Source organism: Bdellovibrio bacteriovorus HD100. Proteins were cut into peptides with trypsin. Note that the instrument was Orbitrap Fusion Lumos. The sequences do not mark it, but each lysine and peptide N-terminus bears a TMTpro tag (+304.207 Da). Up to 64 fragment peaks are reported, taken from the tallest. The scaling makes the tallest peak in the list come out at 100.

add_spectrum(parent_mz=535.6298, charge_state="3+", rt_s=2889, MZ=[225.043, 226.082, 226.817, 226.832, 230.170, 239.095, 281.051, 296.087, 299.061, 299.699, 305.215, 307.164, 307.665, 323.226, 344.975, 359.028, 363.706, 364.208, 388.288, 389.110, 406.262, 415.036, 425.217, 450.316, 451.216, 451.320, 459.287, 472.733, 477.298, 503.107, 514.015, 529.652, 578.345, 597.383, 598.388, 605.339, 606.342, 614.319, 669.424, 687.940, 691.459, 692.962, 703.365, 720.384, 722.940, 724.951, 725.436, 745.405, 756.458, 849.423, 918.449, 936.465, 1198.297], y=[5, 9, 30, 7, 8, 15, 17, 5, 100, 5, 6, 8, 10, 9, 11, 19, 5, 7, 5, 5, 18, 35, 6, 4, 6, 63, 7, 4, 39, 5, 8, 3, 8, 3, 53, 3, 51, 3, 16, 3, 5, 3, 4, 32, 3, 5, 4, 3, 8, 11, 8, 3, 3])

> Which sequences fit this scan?
  TAENESAFK - 99%

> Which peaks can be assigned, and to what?
y2²⁺	299.699
tag ion	305.215
b1	406.262
y1	451.320
b2-H2O	459.287
b2	477.298
a3	578.345
y2	598.388
b3	606.342
y3	669.424
b4-NH3	703.365
b4	720.384
y4	756.458
b5	849.423
b6-H2O	918.449
b6	936.465

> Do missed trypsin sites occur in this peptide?
No missed cleavages.